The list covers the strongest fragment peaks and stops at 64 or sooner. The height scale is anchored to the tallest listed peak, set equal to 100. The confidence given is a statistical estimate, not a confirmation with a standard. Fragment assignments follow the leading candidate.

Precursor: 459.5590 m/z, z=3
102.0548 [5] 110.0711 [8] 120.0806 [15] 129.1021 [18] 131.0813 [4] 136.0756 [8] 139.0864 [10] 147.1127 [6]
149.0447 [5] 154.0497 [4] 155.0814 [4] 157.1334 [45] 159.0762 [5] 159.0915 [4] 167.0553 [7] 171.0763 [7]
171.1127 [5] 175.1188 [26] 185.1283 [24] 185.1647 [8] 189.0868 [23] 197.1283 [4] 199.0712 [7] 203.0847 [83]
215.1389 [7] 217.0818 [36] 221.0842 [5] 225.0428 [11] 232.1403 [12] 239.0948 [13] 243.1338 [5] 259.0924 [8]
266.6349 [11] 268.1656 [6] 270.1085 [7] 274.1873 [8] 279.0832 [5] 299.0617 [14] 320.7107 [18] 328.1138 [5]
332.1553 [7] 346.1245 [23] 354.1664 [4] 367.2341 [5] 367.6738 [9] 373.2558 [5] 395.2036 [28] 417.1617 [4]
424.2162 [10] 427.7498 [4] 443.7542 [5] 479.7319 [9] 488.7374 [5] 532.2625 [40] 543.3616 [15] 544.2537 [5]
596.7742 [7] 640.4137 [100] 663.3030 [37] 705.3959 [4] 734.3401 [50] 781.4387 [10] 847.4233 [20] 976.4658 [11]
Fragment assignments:
- 175.1188: y1
- 232.1403: y2
- 395.2036: y3
- 532.2625: y4
- 266.6349: y4++
- 663.3030: y5
- 332.1553: y5++
- 734.3401: y6
- 367.6738: y6++
- 847.4233: y7
- 424.2162: y7++
- 976.4658: y8
- 488.7374: y8++
- 596.7742: y10++
- 185.1283: b2
- 479.7319: y8-H2O++
- 544.2537: y9-H2O++
- 157.1334: a2
- 131.0813: internal AS-CO
- 159.0762: internal AS
- 189.0868: internal SE-CO
- 199.0712: internal SE-H2O
- 203.0847: internal AM
- 215.1389: internal EL-CO
- 217.0818: internal SE
- 243.1338: internal EL
- 259.0924: internal EE
- 328.1138: internal SEE-H2O
- 346.1245: internal SEE
- 417.1617: internal ASEE
- 102.0548: immonium E
- 110.0711: immonium H
- 136.0756: immonium Y
Shortlist: {"LASEELAMHYGR": "confident"}
Modified residues: none
Formula: C59H93N17O19S
Theoretical neutral mass: 1375.6554 Da
Share of listed intensity explained: 64%
Bond coverage: 9 of 11
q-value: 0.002
Stretches of unproven order: L1-A2, S3-E4

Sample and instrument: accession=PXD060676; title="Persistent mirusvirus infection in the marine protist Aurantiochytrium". Recorded for this sample: organism: Aurantiochytrium limacinum; strain: ATCC MYA-1381. Protease: trypsin. MS instrument: Orbitrap Fusion Lumos | fragmentation: HCD.